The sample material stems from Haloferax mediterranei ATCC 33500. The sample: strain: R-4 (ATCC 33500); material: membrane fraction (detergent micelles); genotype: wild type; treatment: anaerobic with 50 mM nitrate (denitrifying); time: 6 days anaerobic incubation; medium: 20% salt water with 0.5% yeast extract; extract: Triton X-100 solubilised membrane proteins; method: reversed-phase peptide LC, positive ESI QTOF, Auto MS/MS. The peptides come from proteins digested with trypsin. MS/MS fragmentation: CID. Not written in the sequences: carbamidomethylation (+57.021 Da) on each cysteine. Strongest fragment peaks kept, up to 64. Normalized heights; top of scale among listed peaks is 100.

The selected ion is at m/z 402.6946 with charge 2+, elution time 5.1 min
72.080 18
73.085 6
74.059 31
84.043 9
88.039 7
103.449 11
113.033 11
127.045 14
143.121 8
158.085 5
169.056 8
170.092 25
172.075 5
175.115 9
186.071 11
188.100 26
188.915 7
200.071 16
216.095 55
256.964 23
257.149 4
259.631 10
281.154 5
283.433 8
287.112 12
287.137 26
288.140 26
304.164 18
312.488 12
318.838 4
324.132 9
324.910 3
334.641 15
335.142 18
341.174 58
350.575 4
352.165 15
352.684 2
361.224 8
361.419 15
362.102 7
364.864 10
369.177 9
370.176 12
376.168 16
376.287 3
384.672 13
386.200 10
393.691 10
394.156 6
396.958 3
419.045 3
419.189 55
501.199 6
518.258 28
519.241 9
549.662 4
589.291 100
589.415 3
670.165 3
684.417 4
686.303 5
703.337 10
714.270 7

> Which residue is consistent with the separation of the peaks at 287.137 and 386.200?
Observed difference: 99.063. Matching residue: valine (V). Residue mass: 99.068.

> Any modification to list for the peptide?
None.

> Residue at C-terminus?
Residue: arginine (R).

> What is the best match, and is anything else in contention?
TNAVDER
P(correct): 0.98

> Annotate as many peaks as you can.
immonium V: 72.080
a1: 74.059
immonium D: 88.039
a2: 188.100
b2: 216.095
y4²⁺: 259.631
b3: 287.137
y2: 304.164
b4-NH3: 369.177
b4: 386.200
precursor-H2O²⁺: 393.691
y3: 419.189
y4: 518.258
y5: 589.291
y6-NH3: 686.303
y6: 703.337

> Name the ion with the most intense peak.
The m/z 589.291 peak is y5, meaning the last 5 residues (AVDER), charge 1+.

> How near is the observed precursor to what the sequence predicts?
Since the calculated m/z is 402.6959, the error works out to -3.4 ppm.